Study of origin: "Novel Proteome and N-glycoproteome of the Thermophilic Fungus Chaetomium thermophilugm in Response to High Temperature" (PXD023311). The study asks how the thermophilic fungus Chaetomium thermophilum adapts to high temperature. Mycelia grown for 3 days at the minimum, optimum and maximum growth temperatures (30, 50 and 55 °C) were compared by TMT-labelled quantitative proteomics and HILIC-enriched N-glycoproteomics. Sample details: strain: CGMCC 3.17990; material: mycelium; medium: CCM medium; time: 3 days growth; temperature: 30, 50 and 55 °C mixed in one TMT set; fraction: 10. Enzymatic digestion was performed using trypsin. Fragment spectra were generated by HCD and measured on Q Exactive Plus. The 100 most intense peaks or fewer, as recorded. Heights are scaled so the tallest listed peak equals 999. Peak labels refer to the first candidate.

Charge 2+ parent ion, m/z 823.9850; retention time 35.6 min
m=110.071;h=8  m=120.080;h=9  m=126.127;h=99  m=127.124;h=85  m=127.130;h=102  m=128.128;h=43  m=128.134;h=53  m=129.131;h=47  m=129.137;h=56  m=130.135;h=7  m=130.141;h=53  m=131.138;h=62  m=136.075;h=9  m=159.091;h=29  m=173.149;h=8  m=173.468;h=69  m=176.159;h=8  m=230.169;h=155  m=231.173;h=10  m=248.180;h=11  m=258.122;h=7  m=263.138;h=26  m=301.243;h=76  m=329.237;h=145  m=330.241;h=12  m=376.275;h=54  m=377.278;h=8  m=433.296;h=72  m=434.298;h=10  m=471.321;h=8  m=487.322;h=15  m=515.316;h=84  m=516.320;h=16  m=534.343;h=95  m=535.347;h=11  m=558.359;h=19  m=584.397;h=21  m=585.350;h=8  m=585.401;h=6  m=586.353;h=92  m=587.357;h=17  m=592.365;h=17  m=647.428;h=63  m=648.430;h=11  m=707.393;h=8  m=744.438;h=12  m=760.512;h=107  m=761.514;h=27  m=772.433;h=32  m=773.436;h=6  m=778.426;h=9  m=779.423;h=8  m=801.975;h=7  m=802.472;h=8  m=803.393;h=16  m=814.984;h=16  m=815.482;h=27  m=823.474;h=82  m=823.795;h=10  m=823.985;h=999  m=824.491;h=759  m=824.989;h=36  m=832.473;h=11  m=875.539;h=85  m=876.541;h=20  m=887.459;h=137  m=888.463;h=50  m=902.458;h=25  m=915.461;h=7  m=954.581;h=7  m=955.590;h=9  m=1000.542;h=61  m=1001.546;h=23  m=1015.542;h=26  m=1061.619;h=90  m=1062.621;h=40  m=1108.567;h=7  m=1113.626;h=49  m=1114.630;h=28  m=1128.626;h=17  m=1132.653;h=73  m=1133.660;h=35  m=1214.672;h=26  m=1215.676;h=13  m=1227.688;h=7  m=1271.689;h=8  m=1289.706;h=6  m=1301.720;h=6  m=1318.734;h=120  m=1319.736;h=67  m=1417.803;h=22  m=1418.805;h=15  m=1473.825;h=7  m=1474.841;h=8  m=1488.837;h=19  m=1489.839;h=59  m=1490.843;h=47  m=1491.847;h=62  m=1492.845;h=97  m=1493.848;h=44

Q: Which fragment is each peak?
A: y1 +K(+229.16) (376.275), y2 +G (433.296), y3 +T (534.343), y4 +L (647.428), y5 +L (760.512), y6 +D (875.539), y7 +W (1061.619), y8 +A (1132.653), y9 +W (1318.734), b1 +(+229.16)-V (329.237), b2 +W (515.316), b3 +A (586.353), b4 +W (772.433), b5 +D (887.459), b6 +L (1000.542), b7 +L (1113.626), b8 +T (1214.672), b9 +G (1271.689), a1 (301.243), a2 (487.322), a3 (558.359), a4 (744.438), prec-H2O++ (814.984), prec++ (823.985), internal WA (258.122), immonium W (159.091), tag ion (230.169), tag reporter (126.127), tag reporter (127.124), tag reporter (127.130), tag reporter (128.128), tag reporter (128.134), tag reporter (129.131), tag reporter (129.137), tag reporter (130.135), tag reporter (130.141), tag reporter (131.138), tag ion isotope (231.173), b1 isotope (330.241), y1 isotope (377.278), y2 isotope (434.298), b2 isotope (516.320), y3 isotope (535.347), b3 isotope (587.357), y4 isotope (648.430), y5 isotope (761.514), b4 isotope (773.436), prec-H2O++ isotope (815.482), prec++ isotope (824.491), prec++ 2nd isotope (824.989), y6 isotope (876.541), b5 isotope (888.463), b6 isotope (1001.546), y7 isotope (1062.621), b7 isotope (1114.630), y8 isotope (1133.660), b8 isotope (1215.676), y9 isotope (1319.736)

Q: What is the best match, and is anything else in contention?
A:
* (+229.16)-VWAWDLLTGK(+229.16)	99%

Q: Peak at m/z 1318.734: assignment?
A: Ion y9 is the peak at m/z 1318.734: the last 9 residues (WAWDLLTGK), charge 1+.

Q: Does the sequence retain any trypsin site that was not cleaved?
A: Missed cleavages: none.